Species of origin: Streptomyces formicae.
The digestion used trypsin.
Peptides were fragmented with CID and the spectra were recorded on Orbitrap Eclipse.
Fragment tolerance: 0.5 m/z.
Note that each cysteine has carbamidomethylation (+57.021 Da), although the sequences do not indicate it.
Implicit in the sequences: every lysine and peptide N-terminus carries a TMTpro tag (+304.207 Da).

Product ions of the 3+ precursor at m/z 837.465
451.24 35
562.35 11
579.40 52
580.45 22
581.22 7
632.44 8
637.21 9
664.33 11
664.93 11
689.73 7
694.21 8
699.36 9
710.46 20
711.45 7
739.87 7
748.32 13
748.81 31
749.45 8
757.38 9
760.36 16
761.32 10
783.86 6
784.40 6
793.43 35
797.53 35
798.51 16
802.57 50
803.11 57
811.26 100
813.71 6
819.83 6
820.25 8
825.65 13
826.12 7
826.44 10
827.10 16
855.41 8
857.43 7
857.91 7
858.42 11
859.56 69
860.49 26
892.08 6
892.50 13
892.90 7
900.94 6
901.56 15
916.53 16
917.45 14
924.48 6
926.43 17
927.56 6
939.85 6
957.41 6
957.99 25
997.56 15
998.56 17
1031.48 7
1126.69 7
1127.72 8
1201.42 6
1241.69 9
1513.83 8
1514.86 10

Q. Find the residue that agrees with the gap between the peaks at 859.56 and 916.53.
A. Spacing 56.97 -> glycine (G), residue mass 57.02.

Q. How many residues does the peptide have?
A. The peptide is 19 residues long.

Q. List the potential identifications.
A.
1. DVLGAVGPLNSSVAESMQK | near certain

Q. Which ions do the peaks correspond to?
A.
859.56 b6
579.40 y2
793.43 b14++
797.53 y4
451.24 y1
860.49 b6 13C
580.45 y2 13C
710.46 y3
926.43 y5
760.36 b5
916.53 b7
798.51 y4 13C
997.56 y6
562.35 y2-NH3
664.33 b11++
761.32 b5 13C
757.38 b13++
632.44 b3
1513.83 b13
857.43 b15++
1126.69 b9
711.45 y3 13C
927.56 y5 13C
900.94 b16++
892.08 b16-H2O++

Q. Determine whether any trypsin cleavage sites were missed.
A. None were missed.

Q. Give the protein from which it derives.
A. Branched-chain amino acid ABC transporter, amino acid-binding protein (KY5_1964, A0A291Q5U5), residues 108 to 126.

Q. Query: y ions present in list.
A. y1, y2, y3, y4, y5 and y6.